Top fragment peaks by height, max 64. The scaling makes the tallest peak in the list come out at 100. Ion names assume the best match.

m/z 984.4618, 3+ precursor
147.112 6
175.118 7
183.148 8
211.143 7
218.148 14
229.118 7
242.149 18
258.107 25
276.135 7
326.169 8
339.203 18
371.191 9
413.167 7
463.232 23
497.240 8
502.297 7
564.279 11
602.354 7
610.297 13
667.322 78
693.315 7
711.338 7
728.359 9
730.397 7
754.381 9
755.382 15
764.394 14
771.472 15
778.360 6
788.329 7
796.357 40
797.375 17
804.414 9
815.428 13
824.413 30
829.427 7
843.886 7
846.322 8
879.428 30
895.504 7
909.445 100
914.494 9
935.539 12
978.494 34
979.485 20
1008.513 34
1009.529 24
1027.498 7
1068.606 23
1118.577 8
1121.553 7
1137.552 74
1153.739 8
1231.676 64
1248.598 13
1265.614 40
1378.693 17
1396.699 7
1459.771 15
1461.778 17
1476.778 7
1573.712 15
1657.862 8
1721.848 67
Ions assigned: 147.112 [y_1 +K], 218.148 [y_2 +A], 463.232 [y_4 +NM], 610.297 [y_5 +F], 667.322 [y_6 +G], 796.357 [y_7 +E], 909.445 [y_8 +L], 1008.513 [y_9 +V], 1137.552 [y_10 +E], 1265.614 [y_11 +Q], 1378.693 [y_12 +L], 229.118 [b_2 +LD], 728.359 [b_7], 1027.498 [b_10 +LGE], 1248.598 [y_11-NH3], 824.413 [b_8-NH3], 242.149 [int. QL], 258.107 [int. EQ], 371.191 [int. EQL]
Leading candidate: LDLNGNTLGEEGCEQLQEVLEGFNMAK, 99%
Chemical formula: C124H199N33O46S2
Precursor error: -1.8 ppm
Backbone bonds with an ion: 14 of 26
Source protein: Ran GTPase-activating protein 1 (RANGAP1, P46060)
Residues: 326-352
Measured neutral mass: 2950.364 Da

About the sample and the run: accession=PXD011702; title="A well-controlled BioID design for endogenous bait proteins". The sample originates from Homo sapiens. Experimental condition: strain: HCT116; material: cells; treatment: doxorubicin and biotin; dose: doxorubicin 1 µM; biotin 50 µM; time: 24 h; medium: McCoy's 5A with dialyzed FBS; extract: streptavidin enrichment of biotinylated proteins. Digestion protease: trypsin. Spectrometer: Q Exactive. Charge deconvolution was applied to those fragments whose charge was readable.